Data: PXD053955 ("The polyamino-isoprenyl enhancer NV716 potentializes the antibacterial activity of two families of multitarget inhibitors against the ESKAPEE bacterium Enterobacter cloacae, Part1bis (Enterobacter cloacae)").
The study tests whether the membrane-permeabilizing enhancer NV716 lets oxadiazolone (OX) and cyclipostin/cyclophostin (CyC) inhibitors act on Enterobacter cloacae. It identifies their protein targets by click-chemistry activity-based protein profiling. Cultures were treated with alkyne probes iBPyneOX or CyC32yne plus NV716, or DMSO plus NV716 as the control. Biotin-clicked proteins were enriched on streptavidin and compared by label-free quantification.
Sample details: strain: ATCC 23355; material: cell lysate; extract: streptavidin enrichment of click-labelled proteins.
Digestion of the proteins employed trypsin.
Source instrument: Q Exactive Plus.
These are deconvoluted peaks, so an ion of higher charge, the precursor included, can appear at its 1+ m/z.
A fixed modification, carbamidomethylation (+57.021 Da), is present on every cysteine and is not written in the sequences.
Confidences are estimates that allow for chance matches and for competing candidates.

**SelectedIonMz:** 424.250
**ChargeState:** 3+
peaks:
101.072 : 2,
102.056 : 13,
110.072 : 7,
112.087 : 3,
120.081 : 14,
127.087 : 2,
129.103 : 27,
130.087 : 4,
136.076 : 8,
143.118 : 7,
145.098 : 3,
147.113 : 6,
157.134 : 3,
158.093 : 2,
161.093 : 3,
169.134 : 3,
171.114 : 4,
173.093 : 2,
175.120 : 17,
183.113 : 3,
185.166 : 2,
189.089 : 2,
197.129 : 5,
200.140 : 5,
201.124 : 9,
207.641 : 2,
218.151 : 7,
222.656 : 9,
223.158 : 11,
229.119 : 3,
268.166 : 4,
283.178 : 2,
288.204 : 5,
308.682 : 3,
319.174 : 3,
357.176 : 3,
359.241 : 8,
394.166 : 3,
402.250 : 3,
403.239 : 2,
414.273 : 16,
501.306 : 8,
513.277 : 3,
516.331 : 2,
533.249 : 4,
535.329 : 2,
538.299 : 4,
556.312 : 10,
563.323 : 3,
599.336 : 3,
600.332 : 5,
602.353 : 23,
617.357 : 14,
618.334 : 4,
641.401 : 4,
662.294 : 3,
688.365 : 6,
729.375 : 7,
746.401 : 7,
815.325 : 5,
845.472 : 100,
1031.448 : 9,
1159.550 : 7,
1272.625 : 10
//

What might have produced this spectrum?
1. AKGLEGITSPVAK (confidence 99%)

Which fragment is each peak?
102.056 -> Imm-E, 129.103 -> y1-18, 130.087 -> y1-17, 147.113 -> y1, 183.113 -> b2-17, 200.140 -> b2, 201.124 -> y2-17, 207.641 -> y4^2, 218.151 -> y2, 268.166 -> PVA internal, 357.176 -> GLEG internal, 414.273 -> y4, 501.306 -> y5, 538.299 -> b6-18, 556.312 -> b6, 602.353 -> y6

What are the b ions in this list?
b2 and b6.

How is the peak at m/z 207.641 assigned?
The m/z 207.641 peak is y4^2, meaning the last 4 residues (PVAK), charge 2+.

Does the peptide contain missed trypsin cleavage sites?
Cleavage was missed after K2, for a total of 1.

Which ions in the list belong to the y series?
y1, y2, y4, y5 and y6.